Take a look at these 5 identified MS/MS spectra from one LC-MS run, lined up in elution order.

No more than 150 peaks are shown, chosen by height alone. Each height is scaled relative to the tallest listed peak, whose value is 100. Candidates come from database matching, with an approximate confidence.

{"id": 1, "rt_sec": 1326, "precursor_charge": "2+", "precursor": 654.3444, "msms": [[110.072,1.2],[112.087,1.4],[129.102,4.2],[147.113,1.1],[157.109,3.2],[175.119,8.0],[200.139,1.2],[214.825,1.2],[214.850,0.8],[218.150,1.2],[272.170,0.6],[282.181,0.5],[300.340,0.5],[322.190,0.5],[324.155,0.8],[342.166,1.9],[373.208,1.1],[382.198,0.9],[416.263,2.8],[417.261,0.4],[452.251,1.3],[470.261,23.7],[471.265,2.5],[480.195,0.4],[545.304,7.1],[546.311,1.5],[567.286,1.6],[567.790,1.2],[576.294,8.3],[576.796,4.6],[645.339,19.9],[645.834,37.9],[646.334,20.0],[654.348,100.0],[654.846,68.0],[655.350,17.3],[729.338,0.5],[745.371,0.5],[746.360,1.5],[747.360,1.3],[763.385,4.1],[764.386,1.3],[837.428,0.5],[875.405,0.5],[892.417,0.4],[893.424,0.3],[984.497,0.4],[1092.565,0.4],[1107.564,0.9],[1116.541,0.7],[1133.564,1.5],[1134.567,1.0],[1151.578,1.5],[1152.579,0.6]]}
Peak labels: 175.119: y1 +R, 416.263: y3 +LQ, 545.304: y4 +E, 1151.578: y9, 576.294: y9++, 763.385: b6, 382.198: b6++, 892.417: b7 +E, 1133.564: b9 +LQ, 567.286: b9++, 157.109: y1-H2O, 745.371: b6-H2O, 746.360: b6-NH3, 875.405: b7-NH3, 1116.541: b9-NH3, 645.339: prec-H2O++, 645.834: prec-NH3++, 654.348: prec++, 112.087: imm(R-NH3), 546.311: y4 iso1, 567.790: b9++ iso1, 576.796: y9++ iso1, 646.334: prec-NH3++ iso1, 654.846: prec++ iso1, 655.350: prec++ iso2, 747.360: b6-NH3 iso1, 764.386: b6 iso1, 893.424: b7 iso1, 1134.567: b9 iso1, 1152.579: y9 iso1
Sequence: RFTRSDELQR
Reliability: fairly high, 90%
Runners-up: n/a
Stretches of unproven order: F2-D6, L8-Q9

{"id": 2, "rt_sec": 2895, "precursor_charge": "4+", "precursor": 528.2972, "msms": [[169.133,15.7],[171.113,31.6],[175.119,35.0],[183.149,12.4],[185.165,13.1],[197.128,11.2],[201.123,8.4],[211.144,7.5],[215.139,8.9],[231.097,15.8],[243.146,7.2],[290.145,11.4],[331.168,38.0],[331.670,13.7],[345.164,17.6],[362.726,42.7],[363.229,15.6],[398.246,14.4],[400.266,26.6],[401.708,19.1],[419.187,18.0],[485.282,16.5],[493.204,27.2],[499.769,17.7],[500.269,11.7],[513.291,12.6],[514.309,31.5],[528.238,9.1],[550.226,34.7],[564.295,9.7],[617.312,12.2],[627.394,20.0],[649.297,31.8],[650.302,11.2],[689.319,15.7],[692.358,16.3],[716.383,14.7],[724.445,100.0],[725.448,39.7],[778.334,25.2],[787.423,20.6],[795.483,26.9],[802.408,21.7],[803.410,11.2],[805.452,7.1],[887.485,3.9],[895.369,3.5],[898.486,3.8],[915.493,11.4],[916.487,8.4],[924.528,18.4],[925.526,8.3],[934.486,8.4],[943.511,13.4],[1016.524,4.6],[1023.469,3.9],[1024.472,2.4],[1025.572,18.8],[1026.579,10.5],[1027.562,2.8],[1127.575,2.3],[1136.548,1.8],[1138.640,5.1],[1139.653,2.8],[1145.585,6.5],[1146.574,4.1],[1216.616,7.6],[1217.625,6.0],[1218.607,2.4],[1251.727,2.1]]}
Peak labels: 175.119: y1 +R, 400.266: y3 +PK, 514.309: y4 +N, 627.394: y5 +L, 724.445: y6 +P, 362.726: y6++, 795.483: y7 +A, 398.246: y7++, 924.528: y8 +E, 1025.572: y9 +T, 513.291: y9++, 171.113: b2 +VA, 169.133: int. PV-CO, 183.149: int. PL-CO, 197.128: int. PV, 211.144: int. PL, 215.139: int. LT, 231.097: int. TE, 493.204: int. PEEH, 363.229: y6++ iso1, 725.448: y6 iso1, 925.526: y8 iso1, 1026.579: y9 iso1
Sequence: VAPEEHPVLLTEAPLNPKR
Reliability: high, 99%
Runners-up: n/a
Stretches of unproven order: V1-A2, P3-L10, P17-K18

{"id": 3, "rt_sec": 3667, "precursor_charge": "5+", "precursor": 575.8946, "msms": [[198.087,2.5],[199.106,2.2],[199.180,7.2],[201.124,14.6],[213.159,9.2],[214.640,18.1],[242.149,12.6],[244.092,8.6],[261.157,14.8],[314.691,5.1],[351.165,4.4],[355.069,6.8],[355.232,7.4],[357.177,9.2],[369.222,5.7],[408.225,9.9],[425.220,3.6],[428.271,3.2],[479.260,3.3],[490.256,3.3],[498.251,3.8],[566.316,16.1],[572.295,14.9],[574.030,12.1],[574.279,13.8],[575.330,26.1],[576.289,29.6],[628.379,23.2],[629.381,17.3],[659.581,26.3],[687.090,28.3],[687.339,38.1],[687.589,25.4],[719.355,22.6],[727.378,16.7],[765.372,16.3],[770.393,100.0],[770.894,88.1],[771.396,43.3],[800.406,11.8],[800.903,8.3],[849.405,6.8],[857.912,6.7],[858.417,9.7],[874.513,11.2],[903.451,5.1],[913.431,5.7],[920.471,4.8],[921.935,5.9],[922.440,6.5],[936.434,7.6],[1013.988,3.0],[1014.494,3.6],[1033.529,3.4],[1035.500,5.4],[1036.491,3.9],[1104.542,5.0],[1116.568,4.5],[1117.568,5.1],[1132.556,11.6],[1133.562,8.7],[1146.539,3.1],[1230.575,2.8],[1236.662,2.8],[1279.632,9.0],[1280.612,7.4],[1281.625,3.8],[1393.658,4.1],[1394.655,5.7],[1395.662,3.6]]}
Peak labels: 428.271: y3 +PRR, 214.640: y3++, 490.256: y7++, 800.406: y12++, 857.912: y13++ +D, 921.935: y14++ +Q, 1013.988: y16++ +AL, 719.355: y17+++ +E, 242.149: b2 +LQ, 357.177: b3 +D, 425.220: b7++, 920.471: b8 +A, 849.405: y13-NH3++, 913.431: y14-NH3++, 566.316: b5-NH3, 903.451: b8-NH3, 572.295: prec-H2O^5, 479.260: int. DLLH, 800.903: y12++ iso1, 858.417: y13++ iso1, 922.440: y14++ iso1, 1014.494: y16++ iso1
Sequence: LQDLLHEALQDYELSQRHEEPRR
Reliability: fairly high, 90%
Runners-up: n/a
Stretches of unproven order: L1-Q2, L4-H6, Y12-Q16, R17-E20, P21-R23

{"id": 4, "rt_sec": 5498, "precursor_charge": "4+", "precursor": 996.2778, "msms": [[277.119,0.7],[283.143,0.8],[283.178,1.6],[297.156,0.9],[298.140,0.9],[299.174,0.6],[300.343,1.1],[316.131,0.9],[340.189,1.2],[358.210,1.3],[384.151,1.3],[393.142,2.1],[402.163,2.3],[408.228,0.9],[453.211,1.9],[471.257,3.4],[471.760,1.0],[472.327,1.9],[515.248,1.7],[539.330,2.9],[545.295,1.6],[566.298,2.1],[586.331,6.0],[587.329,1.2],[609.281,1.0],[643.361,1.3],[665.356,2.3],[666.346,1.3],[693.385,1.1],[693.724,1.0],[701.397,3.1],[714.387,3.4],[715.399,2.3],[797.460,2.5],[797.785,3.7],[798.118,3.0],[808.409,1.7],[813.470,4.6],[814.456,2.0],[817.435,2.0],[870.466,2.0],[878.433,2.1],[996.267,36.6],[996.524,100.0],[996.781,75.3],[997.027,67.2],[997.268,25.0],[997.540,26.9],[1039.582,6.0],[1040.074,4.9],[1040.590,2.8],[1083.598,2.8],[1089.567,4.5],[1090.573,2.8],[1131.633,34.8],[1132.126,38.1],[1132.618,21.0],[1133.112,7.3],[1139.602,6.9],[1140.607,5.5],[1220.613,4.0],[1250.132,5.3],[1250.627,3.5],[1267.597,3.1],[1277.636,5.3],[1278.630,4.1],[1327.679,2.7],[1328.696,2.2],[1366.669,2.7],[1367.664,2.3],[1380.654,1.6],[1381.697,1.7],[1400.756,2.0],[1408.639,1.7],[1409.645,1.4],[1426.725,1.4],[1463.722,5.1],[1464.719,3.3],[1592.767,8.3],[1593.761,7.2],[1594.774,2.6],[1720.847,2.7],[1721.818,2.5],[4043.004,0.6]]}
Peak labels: 472.327: y4, 1039.582: y19++, 693.385: y19+++, 1131.633: y21++ +PS, 797.460: y22+++ +K, 643.361: b5, 813.470: b7 +GI, 1089.567: b9 +FE, 545.295: b9++, 1220.613: b10 +M, 1277.636: b11 +G, 1463.722: b12 +W, 1592.767: b13 +E, 1720.847: b14 +K, 870.466: y8-NH3, 277.119: int. FE, 316.131: int. WE, 693.724: y19+++ iso1, 1090.573: b9 iso1, 1132.126: y21++ iso1, 1132.618: y21++ iso2, 1133.112: y21++ iso3, 1278.630: b11 iso1, 1464.719: b12 iso1, 1593.761: b13 iso1, 1594.774: b13 iso2
Sequence: RELLMGIFEMGWEKPSPIQEESIPIALSGRDILAR
Reliability: fairly high, 90%
Runners-up: n/a
Stretches of unproven order: R1-M5, G6-I7, F8-E9, P15-S16, P17-D31, I32-R35

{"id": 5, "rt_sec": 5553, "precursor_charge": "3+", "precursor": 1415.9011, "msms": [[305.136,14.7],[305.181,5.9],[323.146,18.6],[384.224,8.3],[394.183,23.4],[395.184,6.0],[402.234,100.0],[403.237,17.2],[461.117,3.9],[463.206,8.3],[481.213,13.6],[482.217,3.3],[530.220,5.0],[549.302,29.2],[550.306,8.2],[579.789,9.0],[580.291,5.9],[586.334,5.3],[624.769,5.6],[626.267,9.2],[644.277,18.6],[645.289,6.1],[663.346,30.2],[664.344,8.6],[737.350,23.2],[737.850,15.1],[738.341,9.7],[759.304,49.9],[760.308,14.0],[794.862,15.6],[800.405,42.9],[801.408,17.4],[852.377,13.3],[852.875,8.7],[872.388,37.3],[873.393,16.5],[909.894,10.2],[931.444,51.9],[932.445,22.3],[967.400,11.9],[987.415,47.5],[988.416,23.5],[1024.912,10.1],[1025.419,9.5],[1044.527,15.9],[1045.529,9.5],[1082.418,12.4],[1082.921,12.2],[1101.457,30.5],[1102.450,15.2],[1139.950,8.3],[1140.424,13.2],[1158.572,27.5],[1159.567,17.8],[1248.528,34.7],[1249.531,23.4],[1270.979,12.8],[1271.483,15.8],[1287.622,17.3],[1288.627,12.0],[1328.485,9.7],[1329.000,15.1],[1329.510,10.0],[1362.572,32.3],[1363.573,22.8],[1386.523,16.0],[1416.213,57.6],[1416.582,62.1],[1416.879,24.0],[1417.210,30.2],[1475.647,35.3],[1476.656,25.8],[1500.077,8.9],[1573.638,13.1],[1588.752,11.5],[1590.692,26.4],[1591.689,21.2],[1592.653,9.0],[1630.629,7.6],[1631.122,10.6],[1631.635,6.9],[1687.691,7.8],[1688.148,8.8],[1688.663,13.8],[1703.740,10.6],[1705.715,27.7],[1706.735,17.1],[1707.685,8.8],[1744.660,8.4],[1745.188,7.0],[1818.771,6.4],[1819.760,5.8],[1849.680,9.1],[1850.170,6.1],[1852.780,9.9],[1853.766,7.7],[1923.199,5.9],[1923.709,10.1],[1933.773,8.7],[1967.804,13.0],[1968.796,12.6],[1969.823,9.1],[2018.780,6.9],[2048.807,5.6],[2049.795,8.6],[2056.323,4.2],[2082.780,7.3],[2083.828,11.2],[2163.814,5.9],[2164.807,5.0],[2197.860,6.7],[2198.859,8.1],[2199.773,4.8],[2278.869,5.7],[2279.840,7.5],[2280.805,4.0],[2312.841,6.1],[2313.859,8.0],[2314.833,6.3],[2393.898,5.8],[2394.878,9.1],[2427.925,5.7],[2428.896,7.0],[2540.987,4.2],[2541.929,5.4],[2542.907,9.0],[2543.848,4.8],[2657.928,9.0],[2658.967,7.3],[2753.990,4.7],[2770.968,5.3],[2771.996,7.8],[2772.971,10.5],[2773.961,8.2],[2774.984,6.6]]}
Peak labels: 305.181: y3 +ASK, 402.234: y4 +P, 549.302: y5 +F, 663.346: y6 +N, 800.405: y7 +H, 931.444: y8 +M, 1044.527: y9 +I, 1158.572: y10 +N, 579.789: y10++, 1287.622: y11 +E, 737.350: y12++ +W, 794.862: y13++ +D, 1703.740: y14 +D, 852.377: y14++, 1818.771: y15 +D, 909.894: y15++, 1933.773: y16 +D, 967.400: y16++, 2048.807: y17 +D, 1024.912: y17++, 1082.418: y18++ +D, 2278.869: y19 +D, 1139.950: y19++, 2393.898: y20 +D, 2540.987: y21 +F, 1270.979: y21++, 1328.485: y22++ +D, 323.146: b3 +HGQ, 394.183: b4 +A, 481.213: b5 +S, 644.277: b6 +Y, 759.304: b7 +D, 872.388: b8 +I, 987.415: b9 +D, 1101.457: b10 +N, 1248.528: b11 +F, 624.769: b11++, 1362.572: b12 +N, 1475.647: b13 +I, 738.341: b13++, 1590.692: b14 +D, 1705.715: b15 +D, 1852.780: b16 +F, 1967.804: b17 +D, 2197.860: b19 +DD, 2427.925: b21 +DD, 2657.928: b23 +DD, 384.224: y4-H2O, 2753.990: y23-NH3, 305.136: b3-H2O, 463.206: b5-H2O, 626.267: b6-H2O, 1573.638: b14-NH3, 1687.691: b15-H2O, 461.117: int. DDDD, 530.220: int. MHNF, 395.184: b4 iso1, 403.237: y4 iso1, 482.217: b5 iso1, 550.306: y5 iso1, 580.291: y10++ iso1, 664.344: y6 iso1, 737.850: y12++ iso1, 760.308: b7 iso1, 801.408: y7 iso1, 852.875: y14++ iso1, 873.393: b8 iso1, 932.445: y8 iso1, 988.416: b9 iso1, 1025.419: y17++ iso1, 1045.529: y9 iso1, 1082.921: y18++ iso1, 1159.567: y10 iso1, 1249.531: b11 iso1, 1271.483: y21++ iso1, 1288.627: y11 iso1, 1363.573: b12 iso1, 1476.656: b13 iso1, 1591.689: b14 iso1, 1819.760: y15 iso1, 1968.796: b17 iso1, 2049.795: y17 iso1, 2198.859: b19 iso1
Sequence: HGQASYDIDNFNIDDFDDDDDDDDWENIMHNFPASK
Reliability: high, 99%
Runners-up: n/a
Stretches of unproven order: H1-Q3, A34-K36

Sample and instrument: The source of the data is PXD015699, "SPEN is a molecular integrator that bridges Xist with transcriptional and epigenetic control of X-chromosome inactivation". Source species: Mus musculus. Sample conditions: material: nuclear extract; extract: GFP-trap immunoprecipitate. Protease: trypsin. Acquired on Q Exactive HF-X with HCD.